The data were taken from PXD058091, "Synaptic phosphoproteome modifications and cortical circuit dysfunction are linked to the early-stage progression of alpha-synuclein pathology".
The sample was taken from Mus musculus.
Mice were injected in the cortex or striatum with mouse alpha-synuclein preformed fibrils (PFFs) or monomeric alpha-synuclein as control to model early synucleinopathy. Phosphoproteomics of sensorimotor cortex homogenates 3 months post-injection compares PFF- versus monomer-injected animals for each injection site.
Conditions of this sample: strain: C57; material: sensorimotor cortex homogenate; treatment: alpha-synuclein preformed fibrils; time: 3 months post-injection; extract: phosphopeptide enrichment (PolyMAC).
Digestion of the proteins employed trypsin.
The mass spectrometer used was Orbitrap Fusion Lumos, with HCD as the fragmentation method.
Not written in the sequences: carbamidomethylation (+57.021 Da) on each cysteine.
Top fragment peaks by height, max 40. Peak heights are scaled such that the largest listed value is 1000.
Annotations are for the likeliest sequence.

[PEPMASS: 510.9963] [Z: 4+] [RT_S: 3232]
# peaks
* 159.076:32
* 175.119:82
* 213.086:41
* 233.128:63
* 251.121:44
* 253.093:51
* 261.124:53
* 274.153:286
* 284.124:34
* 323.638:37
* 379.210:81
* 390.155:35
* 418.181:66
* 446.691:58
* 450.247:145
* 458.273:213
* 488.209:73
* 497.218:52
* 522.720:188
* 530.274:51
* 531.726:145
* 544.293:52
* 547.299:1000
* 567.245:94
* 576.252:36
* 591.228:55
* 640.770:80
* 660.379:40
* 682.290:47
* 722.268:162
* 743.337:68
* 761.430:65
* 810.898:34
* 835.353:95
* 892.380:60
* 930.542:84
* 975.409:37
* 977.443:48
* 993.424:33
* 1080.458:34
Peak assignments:
175.119 y1 +R
379.210 y3 +GF
450.247 y4 +A
547.299 y5 +P
274.153 y5²⁺
660.379 y6 +L
761.430 y7 +T
253.093 b2 +DH
390.155 b3 +H
591.228 b6 +SGG
722.268 b7 +M
835.353 b8 +L
418.181 b8²⁺
892.380 b9 +G
446.691 b9²⁺
993.424 b10 +T
497.218 b10²⁺
1080.458 b11 +S
576.252 b12²⁺ +A
640.770 b13²⁺ +E
530.274 y5-NH3
975.409 b10-H2O
488.209 b10-H2O²⁺
531.726 b11-H2O²⁺
567.245 b12-H2O²⁺
682.290 b14-H2O²⁺
159.076 internal GT
Peptide call: DHHSGGMLGTSAETLPAGFR [99%]
Mods: none
Elemental formula: C86H133N27O29S
Precursor mass error: +3.8 ppm
Backbone bonds with an ion: 15 of 19